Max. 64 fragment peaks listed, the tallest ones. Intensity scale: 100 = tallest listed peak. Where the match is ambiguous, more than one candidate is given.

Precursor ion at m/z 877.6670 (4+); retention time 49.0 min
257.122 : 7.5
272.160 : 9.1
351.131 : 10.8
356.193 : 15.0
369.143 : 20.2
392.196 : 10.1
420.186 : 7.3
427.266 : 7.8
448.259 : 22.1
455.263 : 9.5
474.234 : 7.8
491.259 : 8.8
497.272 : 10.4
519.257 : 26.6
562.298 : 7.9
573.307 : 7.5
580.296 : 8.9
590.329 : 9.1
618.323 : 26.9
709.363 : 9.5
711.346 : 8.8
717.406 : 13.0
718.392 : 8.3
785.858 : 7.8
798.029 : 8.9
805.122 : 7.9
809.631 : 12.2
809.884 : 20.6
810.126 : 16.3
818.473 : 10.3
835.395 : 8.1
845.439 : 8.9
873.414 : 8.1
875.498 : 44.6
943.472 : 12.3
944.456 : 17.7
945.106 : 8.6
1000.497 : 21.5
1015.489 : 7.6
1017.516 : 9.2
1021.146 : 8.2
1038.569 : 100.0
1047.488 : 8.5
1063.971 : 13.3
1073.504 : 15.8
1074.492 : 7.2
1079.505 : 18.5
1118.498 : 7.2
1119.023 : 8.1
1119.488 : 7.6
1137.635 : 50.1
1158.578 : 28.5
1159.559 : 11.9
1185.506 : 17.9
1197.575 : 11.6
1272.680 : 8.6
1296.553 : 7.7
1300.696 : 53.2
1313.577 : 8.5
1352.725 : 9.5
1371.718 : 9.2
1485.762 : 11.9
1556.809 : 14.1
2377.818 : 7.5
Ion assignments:
448.259,y4
562.298,y5
709.363,y6
943.472,y8
1000.497,y9
1158.578,y11
1063.971,y20^2+
798.029,y22^3+
1079.505,y30^3+
272.160,b3
1017.516,b10
1119.488,y21-NH3^2+
618.323,b12-H2O^2+
944.456,b18-NH3^2+
873.414,parent-NH3^4+
Hits:
1) GLTPGLHGFHVHQYGDSTN(deam)GC(cam)ISAGPHFNPFGK, 50%
2) GLTPGLHGFHVHQYGDSTNGC(cam)ISAGPHFNPFGK with an M+1 precursor, 20%
The extra dalton could be deamidation or an isotope peak.
Measured neutral mass: 3506.639 Da

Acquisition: The enzyme used for digestion was trypsin. How were the ions fragmented? By HCD.